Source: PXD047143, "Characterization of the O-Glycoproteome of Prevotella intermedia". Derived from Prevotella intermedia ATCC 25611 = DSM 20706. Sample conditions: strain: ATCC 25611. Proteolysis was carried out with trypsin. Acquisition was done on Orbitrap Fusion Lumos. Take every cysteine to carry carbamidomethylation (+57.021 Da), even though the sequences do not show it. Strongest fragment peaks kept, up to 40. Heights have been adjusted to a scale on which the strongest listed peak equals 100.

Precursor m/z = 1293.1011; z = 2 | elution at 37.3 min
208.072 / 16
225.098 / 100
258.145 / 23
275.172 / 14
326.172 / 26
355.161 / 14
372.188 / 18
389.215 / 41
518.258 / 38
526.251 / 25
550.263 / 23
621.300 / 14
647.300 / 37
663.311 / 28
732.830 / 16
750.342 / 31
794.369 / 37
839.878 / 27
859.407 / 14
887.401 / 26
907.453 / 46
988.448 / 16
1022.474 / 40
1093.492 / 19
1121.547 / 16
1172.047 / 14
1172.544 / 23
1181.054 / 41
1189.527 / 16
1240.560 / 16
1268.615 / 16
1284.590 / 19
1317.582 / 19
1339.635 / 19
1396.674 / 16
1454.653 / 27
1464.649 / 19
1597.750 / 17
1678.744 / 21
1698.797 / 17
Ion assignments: y2 +QK 275.172 | y3 +N 389.215 | y4 +E 518.258 | y5 +E 647.300 | y6 +F 794.369 | y7 +L 907.453 | y8 +D 1022.474 | y9 +V 1121.547 | y10 +F 1268.615 | y12 +GA 1396.674 | y14 +SN 1597.750 | y15 +T 1698.797 | y21++ 1181.054 | b2 +SH 225.098 | b5 +PLD 550.263 | b6 +A 621.300 | b7 +E 750.342 | b8 +H 887.401 | b9 +T 988.448 | b11 +SN 1189.527 | b13 +GA 1317.582 | b14 +F 1464.649 | b14++ 732.830 | b16 +VD 1678.744 | b16++ 839.878 | y2-NH3 258.145 | y3-NH3 372.188 | y21-H2O++ 1172.047 | y21-NH3++ 1172.544 | a8 859.407 | precursor-NH3++ 1284.590 | int PLD 326.172 | int PLDAE 526.251 | int PLDAEH 663.311
Proposed sequence: SHPLDAEHTSNGAFVDLFEENQK
Confidence in the match: 0.99
Formula: C112H165N31O40
Calculated monoisotopic mass: 2584.1830 Da
Share of listed intensity explained: 89%
Backbone bonds with an ion: 16 of 22
Measured neutral mass: 2584.188 Da
Order not fixed by the main ion series: S1-H2, P3-D5, S10-N11, G12-A13, Q22-K23